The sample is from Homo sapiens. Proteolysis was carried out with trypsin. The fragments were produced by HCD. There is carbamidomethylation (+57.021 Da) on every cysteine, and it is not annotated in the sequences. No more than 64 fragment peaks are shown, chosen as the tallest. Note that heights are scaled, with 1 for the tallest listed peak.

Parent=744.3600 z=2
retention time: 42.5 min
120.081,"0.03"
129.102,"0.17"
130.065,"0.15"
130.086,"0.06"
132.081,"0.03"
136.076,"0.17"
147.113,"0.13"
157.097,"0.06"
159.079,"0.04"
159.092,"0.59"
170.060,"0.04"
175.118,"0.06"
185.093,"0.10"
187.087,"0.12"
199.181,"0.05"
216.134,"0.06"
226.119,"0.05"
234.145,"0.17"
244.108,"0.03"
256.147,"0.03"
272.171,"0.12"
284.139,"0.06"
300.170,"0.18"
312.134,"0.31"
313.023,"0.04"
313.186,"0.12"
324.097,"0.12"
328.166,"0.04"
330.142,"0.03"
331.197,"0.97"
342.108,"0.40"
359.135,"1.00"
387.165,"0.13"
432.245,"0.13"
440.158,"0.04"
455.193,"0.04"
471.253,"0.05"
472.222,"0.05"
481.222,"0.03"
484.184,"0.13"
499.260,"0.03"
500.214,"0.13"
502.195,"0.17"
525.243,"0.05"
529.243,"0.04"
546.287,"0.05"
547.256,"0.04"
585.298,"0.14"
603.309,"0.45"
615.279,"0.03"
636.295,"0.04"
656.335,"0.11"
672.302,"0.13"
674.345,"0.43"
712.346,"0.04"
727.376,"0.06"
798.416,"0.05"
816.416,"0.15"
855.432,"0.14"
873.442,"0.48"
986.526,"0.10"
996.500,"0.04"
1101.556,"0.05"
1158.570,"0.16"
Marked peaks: internal WGD 359.135, y3 331.197, W immonium 159.092, y11 873.442, y7 603.309, y8 674.345, b2-H2O 312.134, y2 234.145, b4 502.195, y1-H2O 129.102, y14 1158.570, y10 816.416, y7-H2O 585.298, y11-H2O 855.432, y1 147.113, b3 387.165, b6 672.302, b4-H2O 484.184, y4 432.245, y3-H2O 313.186, y8-H2O 656.335, y12 986.526, internal PS 185.093, y2-H2O 216.134, y1-NH3 130.086, y9-H2O 727.376, internal PS-CO 157.097, y6 546.287, y13 1101.556, y10-H2O 798.416, internal WGDL 472.222, y5-H2O 471.253, b2 330.142, b5 615.279, internal WG 244.108
Assignment: [+42.0106]-TWGDLGAAAGGGTPSK
Reliability: 99%
Calculated mass: 1486.7052 Da
Error: +0.2 ppm
Matched intensity: 76%
Cleavages seen: 12 of 15
From protein: cAMP-dependent protein kinase type II-beta regulatory subunit (PRKAR2B, P31323)
Protein positions: 57-72
Order taken from the database: T1-W2